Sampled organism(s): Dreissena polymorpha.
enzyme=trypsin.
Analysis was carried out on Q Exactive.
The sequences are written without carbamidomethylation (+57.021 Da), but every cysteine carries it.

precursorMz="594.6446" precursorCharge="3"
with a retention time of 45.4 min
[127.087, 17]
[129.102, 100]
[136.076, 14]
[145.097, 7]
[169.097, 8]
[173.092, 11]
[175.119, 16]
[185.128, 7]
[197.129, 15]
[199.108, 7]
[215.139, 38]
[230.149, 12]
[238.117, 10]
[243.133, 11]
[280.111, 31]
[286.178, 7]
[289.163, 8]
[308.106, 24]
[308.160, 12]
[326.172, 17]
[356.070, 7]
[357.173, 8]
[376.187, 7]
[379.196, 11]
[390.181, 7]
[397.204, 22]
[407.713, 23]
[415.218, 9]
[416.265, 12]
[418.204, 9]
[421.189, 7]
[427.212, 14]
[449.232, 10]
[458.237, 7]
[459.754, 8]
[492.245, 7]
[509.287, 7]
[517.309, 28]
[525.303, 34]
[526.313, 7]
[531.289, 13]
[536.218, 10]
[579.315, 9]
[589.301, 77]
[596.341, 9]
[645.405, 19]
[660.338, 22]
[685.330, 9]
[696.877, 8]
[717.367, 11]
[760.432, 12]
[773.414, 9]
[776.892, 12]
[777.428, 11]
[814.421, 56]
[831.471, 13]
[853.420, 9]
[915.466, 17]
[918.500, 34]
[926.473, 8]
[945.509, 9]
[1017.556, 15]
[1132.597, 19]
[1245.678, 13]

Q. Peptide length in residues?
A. 16 residues.

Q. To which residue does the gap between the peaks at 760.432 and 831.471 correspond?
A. A difference of 71.039 is observed; it matches alanine (A), residue mass 71.037.

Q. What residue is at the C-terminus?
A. R (arginine).

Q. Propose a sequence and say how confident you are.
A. TKCFLDVSADKTALGR
Est. probability: 99%

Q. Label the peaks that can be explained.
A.
m/z 918.500: y9
m/z 517.309: y5
m/z 1132.597: y11
m/z 645.405: y6
m/z 175.119: y1
m/z 1245.678: y12
m/z 831.471: y8
m/z 776.892: y14^2
m/z 230.149: b2
m/z 416.265: y4
m/z 760.432: y7
m/z 536.218: int. CFLD
m/z 459.754: y9^2
m/z 696.877: y13^2
m/z 421.189: int. CFL
m/z 509.287: y10^2
m/z 376.187: int. FLD
m/z 286.178: int. TAL
m/z 390.181: b3
Likely interfering peptide: EITALAPPTM(+15.99)K (2+, m/z 594.32): b2 243.133, b4 415.218, y4 492.245, y5 589.301, y6 660.338, y9 945.509